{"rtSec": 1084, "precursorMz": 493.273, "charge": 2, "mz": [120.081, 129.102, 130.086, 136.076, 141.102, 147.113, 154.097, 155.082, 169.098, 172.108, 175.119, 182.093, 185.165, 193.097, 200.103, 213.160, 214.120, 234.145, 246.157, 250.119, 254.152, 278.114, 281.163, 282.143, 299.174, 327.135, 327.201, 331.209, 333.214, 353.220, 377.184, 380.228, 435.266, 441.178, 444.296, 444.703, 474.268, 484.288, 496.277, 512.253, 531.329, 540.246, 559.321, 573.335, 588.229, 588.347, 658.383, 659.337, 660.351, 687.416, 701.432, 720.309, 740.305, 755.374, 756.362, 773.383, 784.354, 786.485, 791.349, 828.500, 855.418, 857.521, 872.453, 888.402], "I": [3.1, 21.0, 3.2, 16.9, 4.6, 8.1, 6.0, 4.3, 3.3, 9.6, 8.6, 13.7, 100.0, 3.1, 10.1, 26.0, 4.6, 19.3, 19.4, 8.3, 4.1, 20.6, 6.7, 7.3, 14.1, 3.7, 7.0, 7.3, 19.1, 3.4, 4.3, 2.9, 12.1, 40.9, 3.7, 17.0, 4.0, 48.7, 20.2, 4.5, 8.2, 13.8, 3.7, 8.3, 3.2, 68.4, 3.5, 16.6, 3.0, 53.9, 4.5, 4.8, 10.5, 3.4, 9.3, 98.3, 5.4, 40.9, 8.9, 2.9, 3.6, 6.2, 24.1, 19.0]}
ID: LVNYYVSK [confident, 99%]
Chemical formula: C47H72N10O13
Monoisotopic mass: 984.5280 Da
Bond coverage: 7 of 7
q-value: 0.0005
Protein match: Orotate phosphoribosyltransferase (pyrE, Q6LX60)
Taxon: Methanococcus maripaludis
Neutral mass: 984.531 Da
Residues whose order the peaks leave open: none
Annotation:
185.17 a2
773.38 y6
441.18 internal NYY
213.16 b2
872.45 y7
129.10 y1-H2O
496.28 y4
234.15 y2
333.21 y3
136.08 Y immonium
659.34 y5
540.25 internal VNYY
756.36 y6-NH3
147.11 y1
327.20 b3
377.18 internal VNY
855.42 y7-NH3
755.37 y6-H2O
130.09 y1-NH3
Probably co-isolated: QAVVGSIGVR, 2+, precursor 493.30. Ions: y1 175.12, b2 200.10, b3 299.17, y3 331.21, y4 444.30, y5 531.33, y6 588.35, y7 687.42, y8 786.49, y9 857.52

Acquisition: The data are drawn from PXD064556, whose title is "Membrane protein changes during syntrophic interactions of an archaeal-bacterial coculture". The study covers Nitratidesulfovibrio vulgaris str. Hildenborough and Methanococcus maripaludis S2. Sample details: treatment: monoculture; material: whole cells; medium: CCMA medium, anaerobic, 37 °C; time: stationary phase. Proteins were proteolysed with trypsin. Precursors were fragmented using HCD; instrument: Orbitrap Exploris 480.